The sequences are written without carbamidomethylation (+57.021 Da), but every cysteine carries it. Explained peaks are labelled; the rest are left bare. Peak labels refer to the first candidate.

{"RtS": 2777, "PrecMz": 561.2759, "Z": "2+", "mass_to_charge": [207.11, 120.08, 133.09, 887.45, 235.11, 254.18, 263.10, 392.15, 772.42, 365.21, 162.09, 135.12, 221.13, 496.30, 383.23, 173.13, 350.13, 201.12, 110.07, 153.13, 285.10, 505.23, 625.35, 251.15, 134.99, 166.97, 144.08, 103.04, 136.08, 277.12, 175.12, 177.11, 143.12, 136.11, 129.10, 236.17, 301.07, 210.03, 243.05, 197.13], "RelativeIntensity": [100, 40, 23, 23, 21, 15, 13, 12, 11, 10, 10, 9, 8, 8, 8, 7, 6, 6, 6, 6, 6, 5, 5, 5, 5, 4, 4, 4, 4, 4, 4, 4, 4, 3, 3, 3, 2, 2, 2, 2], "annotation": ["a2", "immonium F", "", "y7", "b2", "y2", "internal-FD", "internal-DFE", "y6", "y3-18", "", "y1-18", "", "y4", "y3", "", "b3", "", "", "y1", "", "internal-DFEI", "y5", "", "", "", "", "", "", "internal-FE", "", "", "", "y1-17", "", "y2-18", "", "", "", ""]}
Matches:
1) SFDFEIETK[Label:13C(6)] 99%
Calculated mass: 1120.5384 Da | Error: -1.0 ppm | Bond coverage: 7 of 8 | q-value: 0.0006 | From protein: FACT complex subunit SSRP1 (Ssrp1, Q08943) | Position in protein: 388-396 | Order not shown by the fragments: S1-F2

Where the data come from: The specimen is from Mus musculus. Sample details: material: embryonic stem cells; silac mix: Tet1 FLAG IP (light) vs empty vector IP (heavy). The protease here was trypsin. MS2 spectra: HCD, acquired on LTQ Orbitrap Velos.